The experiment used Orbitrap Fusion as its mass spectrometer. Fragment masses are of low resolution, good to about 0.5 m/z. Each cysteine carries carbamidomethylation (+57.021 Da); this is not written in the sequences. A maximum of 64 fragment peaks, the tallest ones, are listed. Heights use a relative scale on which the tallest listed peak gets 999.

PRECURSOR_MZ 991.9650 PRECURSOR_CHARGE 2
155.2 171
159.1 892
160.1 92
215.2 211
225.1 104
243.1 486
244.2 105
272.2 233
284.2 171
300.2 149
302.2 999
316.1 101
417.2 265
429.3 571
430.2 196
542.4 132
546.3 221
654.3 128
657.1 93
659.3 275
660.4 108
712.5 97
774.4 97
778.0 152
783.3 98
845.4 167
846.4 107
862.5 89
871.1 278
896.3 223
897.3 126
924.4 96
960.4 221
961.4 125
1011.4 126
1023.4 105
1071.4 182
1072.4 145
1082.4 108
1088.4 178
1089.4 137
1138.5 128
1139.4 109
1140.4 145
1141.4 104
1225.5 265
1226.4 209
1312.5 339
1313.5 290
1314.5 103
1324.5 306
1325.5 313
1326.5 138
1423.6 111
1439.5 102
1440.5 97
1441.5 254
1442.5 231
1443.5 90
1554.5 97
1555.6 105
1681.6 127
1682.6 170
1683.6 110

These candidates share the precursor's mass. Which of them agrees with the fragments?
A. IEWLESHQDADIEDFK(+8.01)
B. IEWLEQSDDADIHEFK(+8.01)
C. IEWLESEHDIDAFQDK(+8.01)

A (IEWLESHQDADIEDFK(+8.01)). Series b and y, matched ions: 23 for A, 12 for B and 12 for C.

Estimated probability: 0.99
Identified fragments: 155.2 -> y1 | 159.1 -> imm(W) | 215.2 -> a2 | 225.1 -> b2-H2O | 243.1 -> b2 | 284.2 -> y2-H2O | 302.2 -> y2 | 417.2 -> y3 | 429.3 -> b3 | 430.2 -> b3 13C | 542.4 -> b4 | 546.3 -> y4 | 657.1 -> y11++ | 659.3 -> y5 | 660.4 -> y5 13C | 712.5 -> y12-H2O++ | 774.4 -> y6 | 778.0 -> y13++ | 845.4 -> y7 | 846.4 -> y7 13C | 871.1 -> y14++ | 960.4 -> y8 | 961.4 -> y8 13C | 1023.4 -> b8 | 1071.4 -> y9-NH3 | 1072.4 -> y9-NH3 13C | 1088.4 -> y9 | 1089.4 -> y9 13C | 1138.5 -> b9 | 1139.4 -> b9 13C | 1225.5 -> y10 | 1226.4 -> y10 13C | 1312.5 -> y11 | 1313.5 -> y11 13C | 1324.5 -> b11 | 1325.5 -> b11 13C | 1423.6 -> y12-H2O | 1441.5 -> y12 | 1442.5 -> y12 13C | 1554.5 -> y13 | 1555.6 -> y13 13C | 1681.6 -> b14